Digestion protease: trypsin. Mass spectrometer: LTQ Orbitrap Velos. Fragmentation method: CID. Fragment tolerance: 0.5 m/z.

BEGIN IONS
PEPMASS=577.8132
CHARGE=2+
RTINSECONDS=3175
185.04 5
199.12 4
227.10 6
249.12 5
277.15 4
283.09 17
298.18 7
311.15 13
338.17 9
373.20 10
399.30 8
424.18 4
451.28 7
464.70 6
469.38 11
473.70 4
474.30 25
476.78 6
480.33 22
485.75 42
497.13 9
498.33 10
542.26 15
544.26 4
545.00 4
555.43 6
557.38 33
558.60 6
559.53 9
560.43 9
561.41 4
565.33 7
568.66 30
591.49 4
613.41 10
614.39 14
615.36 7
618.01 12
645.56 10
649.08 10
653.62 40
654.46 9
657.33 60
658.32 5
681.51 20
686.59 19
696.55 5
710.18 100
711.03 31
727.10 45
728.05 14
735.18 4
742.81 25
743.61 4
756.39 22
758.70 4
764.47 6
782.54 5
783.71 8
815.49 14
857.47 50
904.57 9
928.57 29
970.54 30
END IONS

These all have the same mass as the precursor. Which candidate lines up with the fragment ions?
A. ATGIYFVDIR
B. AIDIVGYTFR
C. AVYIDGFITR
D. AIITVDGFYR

Pick D, AIITVDGFYR. b and y ion matches: 3 for A, 5 for B, 1 for C and 12 for D.

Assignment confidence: confident, 99%
Peaks accounted for: 185.04 [b(2)], 298.18 [b(3)], 338.17 [y(2)], 399.30 [b(4)], 476.78 [y(8)-H2O 2+], 480.33 [b(5)-H2O], 485.75 [y(8) 2+], 498.33 [b(5)], 542.26 [y(4)], 568.66 [precursor-H2O 2+], 613.41 [b(6)], 657.33 [y(5)], 658.32 [y(5) isotope], 756.39 [y(6)], 857.47 [y(7)], 970.54 [y(8)]